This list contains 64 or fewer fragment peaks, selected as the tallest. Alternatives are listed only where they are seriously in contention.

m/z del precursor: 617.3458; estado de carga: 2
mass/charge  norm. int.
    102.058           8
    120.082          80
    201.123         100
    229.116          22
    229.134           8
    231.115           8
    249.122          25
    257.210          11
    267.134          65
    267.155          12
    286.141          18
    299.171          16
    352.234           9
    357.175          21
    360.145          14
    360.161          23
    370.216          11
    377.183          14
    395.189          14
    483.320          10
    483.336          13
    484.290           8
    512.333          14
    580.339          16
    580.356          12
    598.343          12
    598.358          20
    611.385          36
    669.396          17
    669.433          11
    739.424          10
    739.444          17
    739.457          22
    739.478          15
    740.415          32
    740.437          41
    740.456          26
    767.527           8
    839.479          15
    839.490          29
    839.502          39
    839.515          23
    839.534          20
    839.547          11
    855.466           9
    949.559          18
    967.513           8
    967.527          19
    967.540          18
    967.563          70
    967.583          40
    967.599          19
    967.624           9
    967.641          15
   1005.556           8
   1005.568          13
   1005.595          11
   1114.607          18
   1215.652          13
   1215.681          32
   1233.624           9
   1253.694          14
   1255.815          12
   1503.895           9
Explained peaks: y2 at 267.13 | y3 at 395.19 | y10 at 1005.57 | b2 at 229.12 | b3 at 286.14 | b4 at 357.18 | b6 at 598.36 | b7 at 669.40 | b8 at 740.44 | b9 at 839.50 | b10 at 967.56 | b10 2+ at 484.29 | b11 at 1114.61 | y2-H2O at 249.12 | y3-H2O at 377.18 | b6-H2O at 580.34 | b10-H2O at 949.56 | a2 at 201.12 | internal AVQ at 299.17 | imm F at 120.08
Top candidate: DIGAKIAAVQFT, confident
Modified residues: none | Calculated mass: 1232.6765 Da | Explained intensity: 48% | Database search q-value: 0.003 | Protein: Cochlin (COCH, O43405) | Protein positions: 401-412 | Organism: Homo sapiens | Precursor neutral mass: 1232.677 Da | Order taken from the database: D1-I2, K5-I6

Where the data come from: The sample under study is from Homo sapiens. Sample details: run type: fraction series; strain: IHW09090; material: HLA-homozygous B lymphoblastoid cells; medium: RPMI with 15% fetal bovine serum and sodium pyruvate; extract: HLA-DQ-bound peptides (SPVL3 antibody affinity eluate); fraction: RP-HPLC fraction 21. Prep note: protease digestion skipped. MS/MS acquired on TripleTOF 5600.